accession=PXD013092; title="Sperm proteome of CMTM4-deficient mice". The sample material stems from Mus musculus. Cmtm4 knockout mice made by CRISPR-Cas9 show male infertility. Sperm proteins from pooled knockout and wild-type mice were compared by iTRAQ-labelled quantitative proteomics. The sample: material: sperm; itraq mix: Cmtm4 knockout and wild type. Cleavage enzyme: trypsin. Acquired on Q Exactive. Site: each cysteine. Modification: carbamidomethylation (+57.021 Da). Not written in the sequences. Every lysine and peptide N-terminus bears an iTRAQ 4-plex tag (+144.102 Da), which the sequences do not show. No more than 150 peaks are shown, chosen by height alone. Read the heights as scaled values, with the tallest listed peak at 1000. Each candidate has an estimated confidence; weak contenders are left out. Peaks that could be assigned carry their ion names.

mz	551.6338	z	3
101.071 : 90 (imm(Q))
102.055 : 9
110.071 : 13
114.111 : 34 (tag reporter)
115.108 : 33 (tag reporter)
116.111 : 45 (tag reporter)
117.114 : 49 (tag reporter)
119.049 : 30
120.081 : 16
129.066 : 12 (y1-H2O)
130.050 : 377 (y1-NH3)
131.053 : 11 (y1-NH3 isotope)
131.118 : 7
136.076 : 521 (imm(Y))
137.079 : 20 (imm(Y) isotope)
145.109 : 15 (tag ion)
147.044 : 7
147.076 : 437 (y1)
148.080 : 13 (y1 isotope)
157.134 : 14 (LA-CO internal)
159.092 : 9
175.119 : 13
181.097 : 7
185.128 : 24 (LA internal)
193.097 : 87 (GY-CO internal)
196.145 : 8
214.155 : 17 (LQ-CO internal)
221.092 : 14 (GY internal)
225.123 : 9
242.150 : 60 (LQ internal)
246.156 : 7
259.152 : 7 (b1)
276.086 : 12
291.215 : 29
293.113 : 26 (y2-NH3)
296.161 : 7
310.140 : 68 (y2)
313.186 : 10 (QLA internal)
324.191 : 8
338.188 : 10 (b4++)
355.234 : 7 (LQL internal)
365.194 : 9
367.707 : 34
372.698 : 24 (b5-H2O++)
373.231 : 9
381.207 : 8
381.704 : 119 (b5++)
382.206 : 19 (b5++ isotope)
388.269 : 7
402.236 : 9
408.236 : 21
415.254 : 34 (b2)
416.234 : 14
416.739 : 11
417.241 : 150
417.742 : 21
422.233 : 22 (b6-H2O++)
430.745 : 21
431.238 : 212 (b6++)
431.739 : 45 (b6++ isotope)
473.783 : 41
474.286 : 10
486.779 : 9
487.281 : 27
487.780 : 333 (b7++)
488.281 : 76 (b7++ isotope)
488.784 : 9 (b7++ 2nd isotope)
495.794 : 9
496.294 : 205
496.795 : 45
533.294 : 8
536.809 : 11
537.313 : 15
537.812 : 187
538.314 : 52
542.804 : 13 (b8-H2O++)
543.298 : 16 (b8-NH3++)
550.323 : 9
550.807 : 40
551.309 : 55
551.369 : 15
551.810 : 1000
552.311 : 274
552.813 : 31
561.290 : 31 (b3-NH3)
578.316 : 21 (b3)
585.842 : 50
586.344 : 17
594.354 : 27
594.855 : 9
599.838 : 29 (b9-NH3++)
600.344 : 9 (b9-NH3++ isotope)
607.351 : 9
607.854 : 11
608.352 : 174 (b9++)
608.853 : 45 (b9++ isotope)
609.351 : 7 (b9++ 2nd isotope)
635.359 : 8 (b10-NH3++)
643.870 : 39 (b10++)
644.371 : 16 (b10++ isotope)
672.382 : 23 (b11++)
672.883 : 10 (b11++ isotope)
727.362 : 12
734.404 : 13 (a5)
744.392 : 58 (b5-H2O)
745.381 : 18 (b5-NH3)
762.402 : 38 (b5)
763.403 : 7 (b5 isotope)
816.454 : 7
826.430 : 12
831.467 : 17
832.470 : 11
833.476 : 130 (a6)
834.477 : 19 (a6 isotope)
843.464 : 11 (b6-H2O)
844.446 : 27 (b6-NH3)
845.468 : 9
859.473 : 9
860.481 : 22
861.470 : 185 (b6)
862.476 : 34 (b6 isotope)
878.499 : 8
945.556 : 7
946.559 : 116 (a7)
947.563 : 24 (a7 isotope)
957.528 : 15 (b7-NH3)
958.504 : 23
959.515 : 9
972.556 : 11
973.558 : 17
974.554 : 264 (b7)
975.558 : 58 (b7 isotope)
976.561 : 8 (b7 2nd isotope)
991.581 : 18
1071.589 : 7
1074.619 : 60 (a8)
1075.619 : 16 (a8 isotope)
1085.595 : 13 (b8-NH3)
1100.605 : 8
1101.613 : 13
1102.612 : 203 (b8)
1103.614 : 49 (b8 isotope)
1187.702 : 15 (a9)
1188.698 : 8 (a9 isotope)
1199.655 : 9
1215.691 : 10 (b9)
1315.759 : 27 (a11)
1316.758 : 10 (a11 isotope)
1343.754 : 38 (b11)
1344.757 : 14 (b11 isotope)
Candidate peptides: {"NRYPSVLQLAGYQ": "very high, 99%"}
Mods: only the fixed ones; Theoretical neutral mass: 1651.8804 Da; Precursor mass error: -0.5 ppm; Share of listed intensity explained: 62%; Bonds covered: 12 of 12; Neutral mass: 1651.880 Da; Residues whose order the peaks leave open: none